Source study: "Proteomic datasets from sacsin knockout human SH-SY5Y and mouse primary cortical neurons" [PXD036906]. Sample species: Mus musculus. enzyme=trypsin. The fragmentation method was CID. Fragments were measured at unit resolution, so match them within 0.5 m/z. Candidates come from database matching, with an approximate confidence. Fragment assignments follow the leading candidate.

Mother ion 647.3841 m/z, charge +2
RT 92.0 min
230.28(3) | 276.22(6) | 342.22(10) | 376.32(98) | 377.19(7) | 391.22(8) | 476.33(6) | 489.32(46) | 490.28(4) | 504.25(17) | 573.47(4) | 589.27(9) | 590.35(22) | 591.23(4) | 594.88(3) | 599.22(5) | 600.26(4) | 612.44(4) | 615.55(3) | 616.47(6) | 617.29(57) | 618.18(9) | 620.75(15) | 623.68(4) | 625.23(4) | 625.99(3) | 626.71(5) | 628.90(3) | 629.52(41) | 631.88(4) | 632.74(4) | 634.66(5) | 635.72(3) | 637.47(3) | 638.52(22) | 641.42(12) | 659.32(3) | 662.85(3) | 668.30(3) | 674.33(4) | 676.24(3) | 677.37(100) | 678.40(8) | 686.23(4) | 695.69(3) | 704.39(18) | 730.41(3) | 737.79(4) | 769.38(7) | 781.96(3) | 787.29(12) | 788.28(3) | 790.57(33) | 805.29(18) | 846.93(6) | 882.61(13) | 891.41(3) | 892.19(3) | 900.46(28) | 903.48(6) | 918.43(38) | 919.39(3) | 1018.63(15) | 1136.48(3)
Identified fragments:
  376.32 y1
  489.32 y2
  590.35 y3
  677.37 y4
  790.57 y5
  1018.63 y7
  276.22 b2
  391.22 b3
  504.25 b4
  617.29 b5
  704.39 b6
  805.29 b7
  918.43 b8
  659.32 y4-18
  599.22 b5-18
  787.29 b7-18
  900.46 b8-18
  589.27 a5
  638.52 parent-18(2+)
  377.19 y1 M+1
  490.28 y2 M+1
  591.23 y3 M+1
  618.18 b5 M+1
  678.40 y4 M+1
  919.39 b8 M+1
Likeliest peptide: FQDLISTIK[TMT6plex] (0.99)
Modifications: a TMT 6/10/11-plex tag on K9; Formula: C57[13C]4H101N12[15N]O17; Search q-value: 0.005; Taxon: Mus musculus; Observed mass: 1292.754 Da